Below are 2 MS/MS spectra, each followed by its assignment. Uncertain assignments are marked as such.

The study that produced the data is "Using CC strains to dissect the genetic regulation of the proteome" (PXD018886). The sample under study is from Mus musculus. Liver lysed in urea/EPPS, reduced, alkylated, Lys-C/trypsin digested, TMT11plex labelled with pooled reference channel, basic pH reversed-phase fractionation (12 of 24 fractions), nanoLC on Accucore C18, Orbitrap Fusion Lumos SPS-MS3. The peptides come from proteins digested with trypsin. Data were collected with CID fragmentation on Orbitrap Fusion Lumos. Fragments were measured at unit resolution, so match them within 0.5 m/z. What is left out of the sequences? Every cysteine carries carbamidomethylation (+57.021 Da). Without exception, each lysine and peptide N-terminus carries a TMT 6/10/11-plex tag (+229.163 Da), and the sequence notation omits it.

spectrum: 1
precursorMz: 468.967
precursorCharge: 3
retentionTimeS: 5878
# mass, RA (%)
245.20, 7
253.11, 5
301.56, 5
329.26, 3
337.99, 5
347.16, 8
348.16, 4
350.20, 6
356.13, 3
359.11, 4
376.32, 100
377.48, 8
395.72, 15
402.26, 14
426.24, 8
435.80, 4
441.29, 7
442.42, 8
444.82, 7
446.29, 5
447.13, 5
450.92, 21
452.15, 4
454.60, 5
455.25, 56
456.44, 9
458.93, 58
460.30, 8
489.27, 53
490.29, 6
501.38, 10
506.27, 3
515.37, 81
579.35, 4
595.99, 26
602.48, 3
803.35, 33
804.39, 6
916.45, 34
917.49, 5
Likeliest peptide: M[Oxidation]RNRIIK [less likely] or LPYAELIK [less likely]
Different peptides fit this precursor.
Measured neutral mass: 1403.879 Da
Labelled peaks (top candidate): 376.32 (y1) | 489.27 (y2) | 245.20 (y2^2) | 602.48 (y3) | 803.35 (b4) | 402.26 (b4^2) | 916.45 (b5) | 458.93 (b5^2) | 377.48 (y1 M+1) | 490.29 (y2 M+1) | 804.39 (b4 M+1) | 917.49 (b5 M+1)

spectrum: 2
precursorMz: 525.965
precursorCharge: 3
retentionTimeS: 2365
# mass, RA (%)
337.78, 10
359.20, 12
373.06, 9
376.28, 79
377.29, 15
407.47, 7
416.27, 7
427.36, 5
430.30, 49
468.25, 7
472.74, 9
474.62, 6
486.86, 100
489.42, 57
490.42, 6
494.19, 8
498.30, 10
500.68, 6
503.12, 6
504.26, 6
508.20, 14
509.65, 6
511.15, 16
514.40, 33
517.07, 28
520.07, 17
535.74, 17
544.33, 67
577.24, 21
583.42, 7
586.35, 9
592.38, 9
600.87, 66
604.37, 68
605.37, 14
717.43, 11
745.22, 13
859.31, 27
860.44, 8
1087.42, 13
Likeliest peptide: MFYSTLDLK [more likely than not]
Measured neutral mass: 1574.873 Da
Labelled peaks: 376.28 (y1) | 489.42 (y2) | 604.37 (y3) | 717.43 (y4) | 508.20 (b2) | 859.31 (b5) | 430.30 (b5^2) | 486.86 (b6^2) | 1087.42 (b7) | 544.33 (b7^2) | 600.87 (b8^2) | 586.35 (y3-H2O) | 359.20 (y4^2 or y1-NH3) | 535.74 (b7-H2O^2 or b7-NH3^2) | 520.07 (precursor-H2O^3) | 377.29 (y1 M+1) | 490.42 (y2 M+1) | 605.37 (y3 M+1) | 860.44 (b5 M+1)